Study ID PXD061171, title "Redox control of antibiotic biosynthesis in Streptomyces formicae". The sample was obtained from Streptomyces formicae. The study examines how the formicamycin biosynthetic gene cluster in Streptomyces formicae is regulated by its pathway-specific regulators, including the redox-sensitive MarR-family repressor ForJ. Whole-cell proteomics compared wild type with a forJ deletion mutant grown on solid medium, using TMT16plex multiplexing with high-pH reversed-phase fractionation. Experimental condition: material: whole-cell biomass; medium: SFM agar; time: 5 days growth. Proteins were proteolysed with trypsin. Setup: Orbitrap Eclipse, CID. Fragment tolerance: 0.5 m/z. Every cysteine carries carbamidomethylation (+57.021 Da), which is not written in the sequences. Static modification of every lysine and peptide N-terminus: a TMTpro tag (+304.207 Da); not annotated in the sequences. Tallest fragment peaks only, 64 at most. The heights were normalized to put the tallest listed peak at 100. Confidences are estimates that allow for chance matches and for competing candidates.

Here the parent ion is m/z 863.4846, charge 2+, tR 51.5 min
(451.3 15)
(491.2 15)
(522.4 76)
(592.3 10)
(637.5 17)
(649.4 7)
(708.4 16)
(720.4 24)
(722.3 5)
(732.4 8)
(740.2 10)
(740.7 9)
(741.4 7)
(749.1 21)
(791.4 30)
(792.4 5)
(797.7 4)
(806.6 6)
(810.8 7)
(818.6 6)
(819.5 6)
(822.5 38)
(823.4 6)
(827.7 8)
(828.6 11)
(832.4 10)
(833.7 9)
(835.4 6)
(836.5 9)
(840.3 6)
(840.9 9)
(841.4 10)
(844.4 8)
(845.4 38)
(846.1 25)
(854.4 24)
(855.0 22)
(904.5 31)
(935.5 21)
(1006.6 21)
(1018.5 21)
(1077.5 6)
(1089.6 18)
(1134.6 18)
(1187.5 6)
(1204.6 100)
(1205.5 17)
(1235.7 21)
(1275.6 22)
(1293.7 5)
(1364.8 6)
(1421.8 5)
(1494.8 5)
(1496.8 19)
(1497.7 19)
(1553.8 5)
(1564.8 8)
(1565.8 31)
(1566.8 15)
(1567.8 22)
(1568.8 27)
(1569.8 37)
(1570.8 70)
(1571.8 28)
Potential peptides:
1) GETGAALNADAK, 0.99
Formula: C61[13C]14H126N16[15N]4O25; Share of listed intensity explained: 52%; From protein: Peptidase M14 domain-containing protein (KY5_2482, A0A291Q6T9); Taxon: Streptomyces formicae
Interpreted peaks:
y(1) 451.3
y(2) 522.4
y(3) 637.5
y(4) 708.4
y(5) 822.5
y(6) 935.5
y(7) 1006.6
y(8) 1077.5
y(9) 1134.6
y(10) 1235.7
y(11) 1364.8
b(2) 491.2
b(3) 592.3
b(4) 649.4
b(5) 720.4
b(6) 791.4
b(7) 904.5
b(8) 1018.5
b(9) 1089.6
b(10) 1204.6
b(11) 1275.6
b(10)-NH3 1187.5
prec-H2O²⁺ 854.4
b(6) M+1 792.4
y(5) M+1 823.4
b(10) M+1 1205.5